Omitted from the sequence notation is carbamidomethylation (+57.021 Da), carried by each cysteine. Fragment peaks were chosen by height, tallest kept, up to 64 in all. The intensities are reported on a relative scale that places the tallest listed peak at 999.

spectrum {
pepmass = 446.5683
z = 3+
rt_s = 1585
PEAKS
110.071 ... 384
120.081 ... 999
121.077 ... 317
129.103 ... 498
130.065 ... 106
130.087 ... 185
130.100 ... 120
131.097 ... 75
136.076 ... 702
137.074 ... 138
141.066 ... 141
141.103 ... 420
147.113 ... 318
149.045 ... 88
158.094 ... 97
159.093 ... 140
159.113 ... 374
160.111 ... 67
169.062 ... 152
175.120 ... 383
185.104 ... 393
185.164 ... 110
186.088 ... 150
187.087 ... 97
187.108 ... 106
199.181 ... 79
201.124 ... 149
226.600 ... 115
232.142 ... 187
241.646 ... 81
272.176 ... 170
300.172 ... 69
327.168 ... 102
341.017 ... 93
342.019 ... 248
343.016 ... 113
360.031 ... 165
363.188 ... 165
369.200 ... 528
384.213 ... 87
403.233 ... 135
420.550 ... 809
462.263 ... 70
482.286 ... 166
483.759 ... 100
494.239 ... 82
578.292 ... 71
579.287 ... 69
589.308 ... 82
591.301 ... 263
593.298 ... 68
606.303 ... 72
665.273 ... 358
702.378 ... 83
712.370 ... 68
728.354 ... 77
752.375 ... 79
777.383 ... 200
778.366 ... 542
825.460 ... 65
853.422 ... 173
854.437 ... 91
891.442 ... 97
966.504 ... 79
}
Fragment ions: imm F 120.081; imm Y 136.076; y1-H2O 129.103; imm H 110.071; y1 147.113; y1-NH3 130.087; y7 853.422; b2-NH3 169.062; b2 186.088; y2-NH3 201.124; y8^2 483.759; a2 158.094; y5 589.308; y8 966.504; y6 752.375
Putative IDs: {"ANSVITYHFSAK": "99%"}
Mods: none
Monoisotopic mass: 1336.6776 Da
Precursor error: +4.1 ppm
Matched intensity: 32%
Measured neutral mass: 1336.683 Da

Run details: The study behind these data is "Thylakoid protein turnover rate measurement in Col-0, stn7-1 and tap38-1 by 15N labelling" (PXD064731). The sample was prepared from Arabidopsis thaliana. Sample conditions: strain: Col-0; genotype: wild type; treatment: 15N metabolic labelling. Digestion of the proteins employed trypsin. The fragmentation method was HCD, and the measurements were made on Orbitrap Exploris 240.